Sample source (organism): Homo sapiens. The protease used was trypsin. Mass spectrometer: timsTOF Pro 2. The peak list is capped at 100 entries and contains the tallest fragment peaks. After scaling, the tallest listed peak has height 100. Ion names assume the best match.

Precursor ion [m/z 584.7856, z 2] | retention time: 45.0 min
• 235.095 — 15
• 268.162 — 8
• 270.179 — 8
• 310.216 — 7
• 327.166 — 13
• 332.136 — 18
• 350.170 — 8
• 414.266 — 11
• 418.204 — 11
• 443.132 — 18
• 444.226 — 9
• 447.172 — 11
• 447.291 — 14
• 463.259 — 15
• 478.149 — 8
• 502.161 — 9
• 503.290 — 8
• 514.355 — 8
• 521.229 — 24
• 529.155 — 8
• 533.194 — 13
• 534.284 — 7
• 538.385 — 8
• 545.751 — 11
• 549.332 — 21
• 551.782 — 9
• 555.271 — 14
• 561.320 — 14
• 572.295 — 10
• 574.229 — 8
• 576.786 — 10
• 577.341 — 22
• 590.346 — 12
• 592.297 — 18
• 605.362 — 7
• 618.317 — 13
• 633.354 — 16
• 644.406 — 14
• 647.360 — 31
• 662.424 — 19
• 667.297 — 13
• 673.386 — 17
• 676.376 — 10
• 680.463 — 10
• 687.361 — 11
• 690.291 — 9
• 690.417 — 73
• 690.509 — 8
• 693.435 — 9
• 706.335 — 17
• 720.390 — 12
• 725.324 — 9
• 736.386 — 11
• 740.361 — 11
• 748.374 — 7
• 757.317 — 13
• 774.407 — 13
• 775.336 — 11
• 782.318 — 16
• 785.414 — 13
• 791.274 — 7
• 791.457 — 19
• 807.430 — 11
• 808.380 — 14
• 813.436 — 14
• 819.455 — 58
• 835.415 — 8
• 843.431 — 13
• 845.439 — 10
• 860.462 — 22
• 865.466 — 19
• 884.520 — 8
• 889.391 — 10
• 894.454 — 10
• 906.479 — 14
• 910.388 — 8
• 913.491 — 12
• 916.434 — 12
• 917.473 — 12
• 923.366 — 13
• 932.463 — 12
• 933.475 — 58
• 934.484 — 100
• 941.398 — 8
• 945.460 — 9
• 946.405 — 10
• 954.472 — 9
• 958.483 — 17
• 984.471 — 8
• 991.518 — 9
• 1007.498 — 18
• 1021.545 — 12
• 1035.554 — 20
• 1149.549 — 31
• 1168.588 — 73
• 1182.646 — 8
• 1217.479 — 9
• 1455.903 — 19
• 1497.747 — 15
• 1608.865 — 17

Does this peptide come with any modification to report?
No reportable modification.

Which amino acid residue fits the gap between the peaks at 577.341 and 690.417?
gap=113.076; residue=leucine or isoleucine (L/I); residue mass=113.084

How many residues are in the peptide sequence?
Peptide length = 10 residues.

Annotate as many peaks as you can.
235.095 -> y2, 941.398 -> y8, 414.266 -> b4, 577.341 -> b5, 690.417 -> b6, 819.455 -> b7, 934.484 -> b8, 1035.554 -> b9, 574.229 -> y5-H2O, 673.386 -> b6-NH3, 917.473 -> b8-NH3, 662.424 -> a6, 350.170 -> int. SVY

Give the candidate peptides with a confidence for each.
- KVSVYLEDTD | 99%

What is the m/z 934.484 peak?
m/z 934.484 is assigned as b8, that is, the first 8 residues (KVSVYLED), charge 1+.

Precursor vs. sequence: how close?
The calculated m/z equals 584.7902; accordingly, the error equals -7.9 ppm.